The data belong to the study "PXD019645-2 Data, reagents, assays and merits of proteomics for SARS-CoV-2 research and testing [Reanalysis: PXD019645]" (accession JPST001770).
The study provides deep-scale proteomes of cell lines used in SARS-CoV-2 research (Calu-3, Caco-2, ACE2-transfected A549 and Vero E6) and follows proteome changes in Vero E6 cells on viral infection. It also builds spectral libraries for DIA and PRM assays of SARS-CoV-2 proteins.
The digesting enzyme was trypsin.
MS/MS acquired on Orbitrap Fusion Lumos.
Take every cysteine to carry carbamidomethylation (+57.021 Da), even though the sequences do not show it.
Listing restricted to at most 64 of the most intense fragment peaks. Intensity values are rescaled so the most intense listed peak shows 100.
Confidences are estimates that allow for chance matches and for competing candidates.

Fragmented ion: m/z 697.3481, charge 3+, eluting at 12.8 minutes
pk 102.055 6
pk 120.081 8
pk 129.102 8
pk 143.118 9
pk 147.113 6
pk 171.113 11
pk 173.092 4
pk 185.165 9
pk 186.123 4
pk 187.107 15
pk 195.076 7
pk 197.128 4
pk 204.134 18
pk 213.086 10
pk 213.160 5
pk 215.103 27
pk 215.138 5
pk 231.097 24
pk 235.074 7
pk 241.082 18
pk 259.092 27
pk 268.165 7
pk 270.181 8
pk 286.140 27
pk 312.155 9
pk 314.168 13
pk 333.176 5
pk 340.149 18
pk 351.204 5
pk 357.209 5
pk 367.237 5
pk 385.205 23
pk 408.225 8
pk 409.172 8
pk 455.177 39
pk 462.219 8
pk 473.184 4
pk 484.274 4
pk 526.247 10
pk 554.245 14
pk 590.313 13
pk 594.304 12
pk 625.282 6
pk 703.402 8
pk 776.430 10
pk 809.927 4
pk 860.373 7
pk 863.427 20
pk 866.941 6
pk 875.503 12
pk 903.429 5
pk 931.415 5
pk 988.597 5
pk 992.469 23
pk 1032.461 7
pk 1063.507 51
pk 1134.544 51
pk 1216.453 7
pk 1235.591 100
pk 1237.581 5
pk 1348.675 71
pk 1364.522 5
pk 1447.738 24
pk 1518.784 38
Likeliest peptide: EEVDVAVITAAECLKEEGK
Estimated confidence: firm, 99%
Error: -1.2 ppm
Share of listed intensity explained: 81%
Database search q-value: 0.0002
Explained peaks: 102.055 a1 | 129.102 y1-H2O | 143.118 internal-VA-CO | 147.113 y1 | 171.113 internal-VA | 173.092 internal-TA | 185.165 internal-VI-CO | 186.123 y2-H2O | 187.107 y2-NH3 | 197.128 internal-IT-H2O | 204.134 y2 | 213.160 internal-VI | 215.103 internal-VD | 215.138 internal-IT | 231.097 a2 | 241.082 b2-H2O | 259.092 b2 | 270.181 internal-VAV | 286.140 internal-DVA | 314.168 internal-VDV | 333.176 y3 | 340.149 b3-H2O | 385.205 internal-VDVA | 455.177 b4-H2O | 462.219 y4 | 473.184 b4 | 554.245 b5-H2O | 590.313 y5 | 625.282 b6-H2O | 703.402 y6 | 863.427 y7 | 866.941 y16(2+) | 992.469 y8 | 1063.507 y9 | 1134.544 y10 | 1235.591 y11 | 1348.675 y12 | 1447.738 y13 | 1518.784 y14